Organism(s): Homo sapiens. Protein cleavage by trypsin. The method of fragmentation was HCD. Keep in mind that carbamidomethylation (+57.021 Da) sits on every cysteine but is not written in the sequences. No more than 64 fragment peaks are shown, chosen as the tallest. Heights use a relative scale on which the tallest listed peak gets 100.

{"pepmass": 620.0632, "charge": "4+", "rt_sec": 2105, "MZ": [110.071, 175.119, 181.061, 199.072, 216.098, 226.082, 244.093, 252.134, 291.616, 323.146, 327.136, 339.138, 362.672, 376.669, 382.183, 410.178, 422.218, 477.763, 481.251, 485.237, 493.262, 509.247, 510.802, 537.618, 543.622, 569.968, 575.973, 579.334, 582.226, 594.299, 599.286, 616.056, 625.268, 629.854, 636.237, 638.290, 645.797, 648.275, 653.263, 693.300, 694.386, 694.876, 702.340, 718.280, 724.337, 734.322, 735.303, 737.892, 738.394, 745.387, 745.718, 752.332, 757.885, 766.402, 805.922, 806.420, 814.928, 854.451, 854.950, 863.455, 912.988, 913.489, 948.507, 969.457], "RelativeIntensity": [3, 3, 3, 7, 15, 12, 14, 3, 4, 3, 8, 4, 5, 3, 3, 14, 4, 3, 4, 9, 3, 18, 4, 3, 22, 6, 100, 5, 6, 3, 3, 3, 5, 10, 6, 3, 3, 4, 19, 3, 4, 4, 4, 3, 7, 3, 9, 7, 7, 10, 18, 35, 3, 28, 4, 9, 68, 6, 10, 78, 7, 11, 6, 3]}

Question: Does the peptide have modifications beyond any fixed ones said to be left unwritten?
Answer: Nope.

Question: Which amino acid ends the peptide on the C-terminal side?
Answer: It is arginine (R).

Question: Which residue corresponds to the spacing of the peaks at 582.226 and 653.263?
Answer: The two peaks differ by 71.037; this matches alanine (A), residue mass 71.037.

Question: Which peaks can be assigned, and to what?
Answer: 175.119 y1, 510.802 y9++, 579.334 y10++, 629.854 y11++, 737.892 y13++, 766.402 y14++, 814.928 y15++, 543.622 y15+++, 863.455 y16++, 575.973 y16+++, 912.988 y17++, 948.507 y18++, 745.387 y22+++, 244.093 b2, 582.226 b6, 291.616 b6++, 653.263 b7, 327.136 b7++, 752.332 b8, 376.669 b8++, 757.885 y14-NH3++, 805.922 y15-H2O++, 806.420 y15-NH3++, 854.451 y16-H2O++, 226.082 b2-H2O, 636.237 b7-NH3, 734.322 b8-H2O, 735.303 b8-NH3, 216.098 a2, 625.268 a7, 724.337 a8, 252.134 PPG internal, 323.146 GGHA internal, 339.138 SGGH internal, 110.071 H immonium, 738.394 y13++ M+1, 745.718 y22+++ M+1, 854.950 y16-H2O++ M+1, 913.489 y17++ M+1

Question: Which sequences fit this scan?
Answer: NESGGHAVPPGSETHFRVAVVSSR (99%)

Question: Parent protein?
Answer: BolA-like protein 1 (BOLA1, Q9Y3E2), residues 53 to 76.

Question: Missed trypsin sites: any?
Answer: 1; cleavage was missed after R17.